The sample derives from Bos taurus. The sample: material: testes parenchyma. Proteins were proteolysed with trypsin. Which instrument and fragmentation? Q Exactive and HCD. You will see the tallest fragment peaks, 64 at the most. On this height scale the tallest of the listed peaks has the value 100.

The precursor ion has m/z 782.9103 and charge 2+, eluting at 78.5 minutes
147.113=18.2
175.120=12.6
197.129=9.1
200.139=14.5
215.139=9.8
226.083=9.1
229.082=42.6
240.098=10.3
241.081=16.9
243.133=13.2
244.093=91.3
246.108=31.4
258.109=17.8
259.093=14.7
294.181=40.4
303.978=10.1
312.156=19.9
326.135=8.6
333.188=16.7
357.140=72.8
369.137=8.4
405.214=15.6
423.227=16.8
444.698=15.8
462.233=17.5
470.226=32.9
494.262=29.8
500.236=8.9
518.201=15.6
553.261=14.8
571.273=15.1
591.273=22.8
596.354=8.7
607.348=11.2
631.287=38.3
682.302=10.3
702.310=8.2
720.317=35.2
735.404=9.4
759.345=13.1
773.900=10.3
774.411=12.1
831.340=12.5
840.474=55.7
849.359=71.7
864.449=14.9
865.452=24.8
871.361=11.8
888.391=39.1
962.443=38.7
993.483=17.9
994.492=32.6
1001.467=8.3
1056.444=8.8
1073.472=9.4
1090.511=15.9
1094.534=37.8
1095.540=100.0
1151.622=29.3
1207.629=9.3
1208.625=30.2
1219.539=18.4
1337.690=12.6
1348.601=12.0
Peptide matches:
1. QVDAPVDPFPLNPR | 90%
Calculated monoisotopic mass: 1563.8045 Da | Explained intensity: 10% | Protein: Pre-rRNA-processing protein TSR1 homolog (TSR1, F1MSR6) | Organism: Bos taurus
Annotated peaks:
y1: 175.120
a2: 200.139
b3-17: 326.135
y5: 596.354
p-18(2+): 773.900
y7: 840.474
y10: 1151.622
y12: 1337.690
Apparently also in the isolation window: M[+15.9949]QQNIQELEEQLEEEESAR [z=3] - y3 333.188, y4 462.233, b4 518.201, y5 591.273, b5 631.287, y6 720.317, b6 759.345, y7 849.359, b7 888.391, y8 962.443, y9 1090.511